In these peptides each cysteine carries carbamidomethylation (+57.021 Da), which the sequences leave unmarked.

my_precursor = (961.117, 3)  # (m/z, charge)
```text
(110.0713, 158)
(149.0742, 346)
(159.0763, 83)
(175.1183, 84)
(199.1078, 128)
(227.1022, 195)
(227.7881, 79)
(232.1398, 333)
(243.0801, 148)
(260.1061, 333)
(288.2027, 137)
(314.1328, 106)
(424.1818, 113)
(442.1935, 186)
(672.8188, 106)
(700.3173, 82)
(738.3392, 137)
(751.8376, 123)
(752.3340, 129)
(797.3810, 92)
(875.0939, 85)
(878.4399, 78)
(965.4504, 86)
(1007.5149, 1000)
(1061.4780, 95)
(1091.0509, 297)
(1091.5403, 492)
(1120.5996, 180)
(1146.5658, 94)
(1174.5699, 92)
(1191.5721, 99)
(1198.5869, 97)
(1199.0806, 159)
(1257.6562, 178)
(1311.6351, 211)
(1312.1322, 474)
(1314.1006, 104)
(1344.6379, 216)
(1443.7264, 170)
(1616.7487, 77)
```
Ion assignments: {"y1 +R": 175.1183, "y2 +G": 232.1398, "y7": 797.3810, "y9 +PI": 1007.5149, "y10 +I": 1120.5996, "y11 +H": 1257.6562, "y12 +W": 1443.7264, "y19++": 1091.0509, "y21++ +SQ": 1198.5869, "y23++ +PE": 1311.6351, "b2 +MQ": 260.1061, "y20-NH3++": 1146.5658, "b2-NH3": 243.0801, "internal-PE-CO": 199.1078, "internal-PE": 227.1022, "internal-PES": 314.1328, "internal-QPES": 442.1935, "immonium H": 110.0713, "y21++ isotope": 1199.0806, "y23++ isotope": 1312.1322}
Peptide matches:
1) MQPESQPSDTSHLWHIPISYVTDGR, good, 90%
Mods: none
Calculated mass: 2880.3501 Da
Backbone bonds with an ion: 10 of 24
Protein match: Leucyl-cystinyl aminopeptidase (Lnpep, Q8C129)
Residues: 639-663
Taxon: Mus musculus

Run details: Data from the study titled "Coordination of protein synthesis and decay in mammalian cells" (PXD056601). Organism of origin: Mus musculus. The enzyme used for digestion was trypsin. Mass spectrometer: Orbitrap Exploris 480. Fragmentation method: HCD.